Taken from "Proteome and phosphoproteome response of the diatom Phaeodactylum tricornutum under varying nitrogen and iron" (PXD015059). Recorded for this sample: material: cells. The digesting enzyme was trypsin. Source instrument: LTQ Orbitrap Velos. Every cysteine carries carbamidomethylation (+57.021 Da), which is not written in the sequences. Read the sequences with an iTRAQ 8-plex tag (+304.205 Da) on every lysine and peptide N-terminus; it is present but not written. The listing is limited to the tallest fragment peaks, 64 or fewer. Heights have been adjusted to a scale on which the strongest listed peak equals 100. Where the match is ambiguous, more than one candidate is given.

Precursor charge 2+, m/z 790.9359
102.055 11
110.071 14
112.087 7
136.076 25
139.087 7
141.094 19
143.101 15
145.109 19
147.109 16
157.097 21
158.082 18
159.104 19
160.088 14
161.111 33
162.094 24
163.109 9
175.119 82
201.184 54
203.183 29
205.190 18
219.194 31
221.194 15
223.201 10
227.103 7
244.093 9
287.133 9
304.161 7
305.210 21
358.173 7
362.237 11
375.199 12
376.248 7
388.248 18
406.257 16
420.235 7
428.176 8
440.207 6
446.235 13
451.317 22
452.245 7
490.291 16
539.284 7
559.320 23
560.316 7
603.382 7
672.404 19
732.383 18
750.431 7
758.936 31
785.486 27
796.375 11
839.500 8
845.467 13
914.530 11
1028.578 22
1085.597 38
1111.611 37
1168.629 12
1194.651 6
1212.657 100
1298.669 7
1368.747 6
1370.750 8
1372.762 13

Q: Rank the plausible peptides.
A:
1. TM[Oxidation]NEIILAAER	99%

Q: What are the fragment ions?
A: 175.119 (y(1)); 1111.611 (y(10)-CH4SO); 758.936 (precursor-CH4SO++); 785.486 (y(7)); 559.320 (y(5)); 1028.578 (y(9)); 305.210 (tag ion); 672.404 (y(6)); 732.383 (b(4)-CH4SO); 406.257 (b(1)); 845.467 (b(5)-CH4SO); 446.235 (y(4)); 375.199 (y(3)); 102.055 (imm. E); 796.375 (b(4)); 914.530 (y(8)); 287.133 (y(2)-NH3); 112.087 (imm. R-NH3); 304.161 (y(2)); 358.173 (y(3)-NH3)

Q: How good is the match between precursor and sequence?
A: The m/z calculates to 790.9346, so the error is +1.6 ppm.

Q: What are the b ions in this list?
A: b1 and b4.